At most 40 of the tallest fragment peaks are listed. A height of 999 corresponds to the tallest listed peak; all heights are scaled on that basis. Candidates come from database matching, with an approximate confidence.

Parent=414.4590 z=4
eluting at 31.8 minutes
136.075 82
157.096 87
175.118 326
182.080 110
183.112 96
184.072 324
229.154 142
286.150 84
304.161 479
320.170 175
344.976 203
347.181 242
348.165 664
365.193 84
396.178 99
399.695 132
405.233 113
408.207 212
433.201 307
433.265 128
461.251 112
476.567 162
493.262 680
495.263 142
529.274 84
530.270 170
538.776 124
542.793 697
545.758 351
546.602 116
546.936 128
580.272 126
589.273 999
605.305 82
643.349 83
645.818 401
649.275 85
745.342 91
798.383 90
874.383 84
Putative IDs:
1. QVHISGIRDSEEER, probability 0.99
Precursor mass error: -0.1 ppm | Share of listed intensity explained: 56% | Bonds covered: 8 of 13 | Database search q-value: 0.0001 | Protein: Myomesin-1 (Myom1, Q62234) | Protein positions: 156-169 | Organism: Mus musculus
Peak assignments:
175.118 → y1
286.150 → y2-18
304.161 → y2
347.181 → b3-18
348.165 → b3-17
365.193 → b3
408.207 → b11^3+
433.201 → y3
461.251 → b4-17
476.567 → y12^3+
495.263 → b9-17^2+
538.776 → b10-17^2+
545.758 → y9^2+
580.272 → y10-18^2+
589.273 → y10^2+
605.305 → b6-17
645.818 → y11^2+
649.275 → y5

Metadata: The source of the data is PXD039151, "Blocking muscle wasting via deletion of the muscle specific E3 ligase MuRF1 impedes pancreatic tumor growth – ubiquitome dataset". Source species: Mus musculus. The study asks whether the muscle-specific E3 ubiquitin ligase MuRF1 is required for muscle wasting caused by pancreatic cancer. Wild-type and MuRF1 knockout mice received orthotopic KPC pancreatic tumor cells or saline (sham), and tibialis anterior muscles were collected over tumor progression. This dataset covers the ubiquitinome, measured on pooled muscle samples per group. Experimental condition: material: tibialis anterior muscle (pooled); extract: diGly (K-ε-GG) ubiquitin remnant peptide enrichment. enzyme=trypsin. MS instrument: Orbitrap Fusion Lumos | fragmentation: HCD.